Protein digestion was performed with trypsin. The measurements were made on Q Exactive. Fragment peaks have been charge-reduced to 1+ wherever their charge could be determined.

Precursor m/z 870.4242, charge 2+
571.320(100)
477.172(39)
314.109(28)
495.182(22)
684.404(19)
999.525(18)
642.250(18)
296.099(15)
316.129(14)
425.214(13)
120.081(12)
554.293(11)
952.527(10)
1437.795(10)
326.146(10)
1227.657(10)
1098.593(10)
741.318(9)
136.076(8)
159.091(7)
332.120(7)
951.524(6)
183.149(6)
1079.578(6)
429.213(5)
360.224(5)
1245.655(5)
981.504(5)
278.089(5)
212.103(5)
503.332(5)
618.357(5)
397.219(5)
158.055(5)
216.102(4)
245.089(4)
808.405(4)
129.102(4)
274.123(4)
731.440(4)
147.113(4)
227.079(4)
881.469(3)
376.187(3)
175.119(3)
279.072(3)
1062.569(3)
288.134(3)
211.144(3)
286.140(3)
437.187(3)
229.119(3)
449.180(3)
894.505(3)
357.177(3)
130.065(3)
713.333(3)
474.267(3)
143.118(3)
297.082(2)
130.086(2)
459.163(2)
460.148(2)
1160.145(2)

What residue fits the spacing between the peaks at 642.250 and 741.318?
That is a gap of 99.068, so it matches valine (V) (residue mass 99.068).

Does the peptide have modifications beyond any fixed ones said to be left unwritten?
Yes, it bears carbamylation on the N-terminus.

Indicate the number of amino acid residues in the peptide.
Residue count: 14.

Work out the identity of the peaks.
y5 (571.320), b4-H2O (477.172), b3-H2O (314.109), b4 (495.182), y6 (684.404), y8 (999.525), b5 (642.250), internal EW (316.129), internal PNNV (425.214), imm. F (120.081), y5-NH3 (554.293), internal PNN (326.146), y10-H2O (1227.657), y9 (1098.593), b6 (741.318), imm. Y (136.076), imm. W (159.091), b3 (332.120), internal IP-CO (183.149), internal EWI (429.213), y3 (360.224), y10 (1245.655), internal PN (212.103), b1 (158.055), b2 (245.089), y1-H2O (129.102), y1 (147.113), b2-H2O (227.079), internal FVE (376.187), internal EW-CO (288.134), internal IP (211.144), internal VE (229.119), y4 (474.267), y1-NH3 (130.086)

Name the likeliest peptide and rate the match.
[Carbamyl]-NSSYFVEWIPNNVK
Confidence: fairly confident, 90%

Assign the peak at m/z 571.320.
The peak at m/z 571.320 belongs to y5, i.e. the last 5 residues (PNNVK), charge 1+.

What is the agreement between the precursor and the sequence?
We calculate m/z 870.4230, so the error is +1.4 ppm.

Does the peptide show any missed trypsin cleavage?
None were missed.